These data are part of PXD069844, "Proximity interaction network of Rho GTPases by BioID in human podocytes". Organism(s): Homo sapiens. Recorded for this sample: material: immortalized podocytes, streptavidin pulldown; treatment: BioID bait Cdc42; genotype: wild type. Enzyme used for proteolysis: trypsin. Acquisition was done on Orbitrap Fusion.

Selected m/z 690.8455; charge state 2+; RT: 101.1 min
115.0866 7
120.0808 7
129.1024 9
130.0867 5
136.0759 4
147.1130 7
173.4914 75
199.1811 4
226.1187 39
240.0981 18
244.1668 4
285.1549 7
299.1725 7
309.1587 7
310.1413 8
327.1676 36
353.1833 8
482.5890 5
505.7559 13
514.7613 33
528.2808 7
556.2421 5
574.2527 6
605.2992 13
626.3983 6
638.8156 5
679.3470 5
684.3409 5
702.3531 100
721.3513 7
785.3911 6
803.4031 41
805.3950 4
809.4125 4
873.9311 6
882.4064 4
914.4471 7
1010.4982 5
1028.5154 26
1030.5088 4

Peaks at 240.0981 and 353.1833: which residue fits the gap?
They sit 113.0852 apart, and that matches leucine or isoleucine (L/I) (residue mass 113.0841).

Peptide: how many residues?
It has 12 residues.

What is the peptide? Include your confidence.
{"[-17.0265]-QQLPQTPPSC[+58.0055]LK": "99%"}

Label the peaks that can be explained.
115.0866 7 ?
120.0808 7 ?
129.1024 9 y1-H2O
130.0867 5 y1-NH3
136.0759 4 ?
147.1130 7 y1
173.4914 75 ?
199.1811 4 ?
226.1187 39 internal PQ
240.0981 18 b2
244.1668 4 ?
285.1549 7 ?
299.1725 7 ?
309.1587 7 internal PQT-H2O
310.1413 8 ?
327.1676 36 internal PQT
353.1833 8 b3
482.5890 5 ?
505.7559 13 y9-H2O(2+)
514.7613 33 y9(2+)
528.2808 7 ?
556.2421 5 ?
574.2527 6 ?
605.2992 13 y5
626.3983 6 ?
638.8156 5 ?
679.3470 5 b6
684.3409 5 y6-H2O
702.3531 100 y6
721.3513 7 ?
785.3911 6 y7-H2O
803.4031 41 y7
805.3950 4 ?
809.4125 4 ?
873.9311 6 ?
882.4064 4 ?
914.4471 7 ?
1010.4982 5 y9-H2O
1028.5154 26 y9
1030.5088 4 ?

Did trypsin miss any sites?
None present.

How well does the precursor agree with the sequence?
Theoretical m/z 690.8450; mass error +0.7 ppm.

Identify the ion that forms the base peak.
The signal at m/z 702.3531 corresponds to y6, namely the last 6 residues (PPSCLK), charge 1+.

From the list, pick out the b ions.
b2, b3 and b6.